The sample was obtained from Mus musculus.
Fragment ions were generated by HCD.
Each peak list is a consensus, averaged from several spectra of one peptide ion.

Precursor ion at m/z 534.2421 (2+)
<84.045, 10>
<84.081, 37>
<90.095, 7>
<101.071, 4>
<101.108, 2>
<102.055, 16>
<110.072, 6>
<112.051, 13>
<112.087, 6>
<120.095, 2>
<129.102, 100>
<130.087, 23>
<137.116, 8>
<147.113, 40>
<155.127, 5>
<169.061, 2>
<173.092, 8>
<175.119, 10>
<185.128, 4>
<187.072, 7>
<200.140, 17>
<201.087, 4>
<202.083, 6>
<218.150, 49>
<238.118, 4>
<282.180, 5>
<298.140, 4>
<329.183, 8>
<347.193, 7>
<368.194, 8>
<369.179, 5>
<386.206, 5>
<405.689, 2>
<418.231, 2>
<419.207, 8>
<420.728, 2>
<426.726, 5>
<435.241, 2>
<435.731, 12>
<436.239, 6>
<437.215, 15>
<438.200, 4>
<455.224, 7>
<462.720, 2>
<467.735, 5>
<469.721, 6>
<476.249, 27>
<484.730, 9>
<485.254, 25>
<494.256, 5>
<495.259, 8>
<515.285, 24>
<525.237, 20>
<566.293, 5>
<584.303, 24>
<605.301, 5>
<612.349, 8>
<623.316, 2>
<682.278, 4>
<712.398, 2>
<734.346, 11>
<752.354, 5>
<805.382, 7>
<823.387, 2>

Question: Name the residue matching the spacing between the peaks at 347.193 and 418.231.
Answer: The gap comes to 71.038. The residue that fits is alanine (A), residue mass 71.037.

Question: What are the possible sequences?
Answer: EGAKS(+79.97)PAEAK
Match confidence: 0.99
Other candidates: -

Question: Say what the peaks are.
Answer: y1+ at 147.113, y2+ at 218.150, y3+ at 347.193, y4+ at 418.231, y5+ at 515.285, y6+ at 682.278, y7++ at 405.689, y9++ at 469.721, b2+ at 187.072, b4+ at 386.206, y1-H2O+ at 129.102, y1-NH3+ at 130.087, y2-H2O+ at 200.140, y3-H2O+ at 329.183, y6-H3PO4+ at 584.303, y7-H3PO4+ at 712.398, y9-H3PO4++ at 420.728, b2-H2O+ at 169.061, b4-H2O+ at 368.194, b4-NH3+ at 369.179, b5-H3PO4+ at 455.224, b7-H3PO4+ at 623.316, b8-H3PO4+ at 752.354, b9-H3PO4+ at 823.387, a1+ at 102.055, p-H3PO4++ at 485.254, p-H2O++ at 525.237, AE-CO internal at 173.092, AE internal at 201.087, PAE internal at 298.140, immonium E-H2O at 84.045, immonium K-NH3 at 84.081, immonium K at 101.108

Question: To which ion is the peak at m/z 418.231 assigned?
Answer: That's y4+ at m/z 418.231, in other words the last 4 residues (AEAK), charge 1+.

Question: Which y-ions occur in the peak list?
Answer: y1, y2, y3, y4, y5, y6, y7 and y9.

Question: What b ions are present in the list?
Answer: b2 and b4.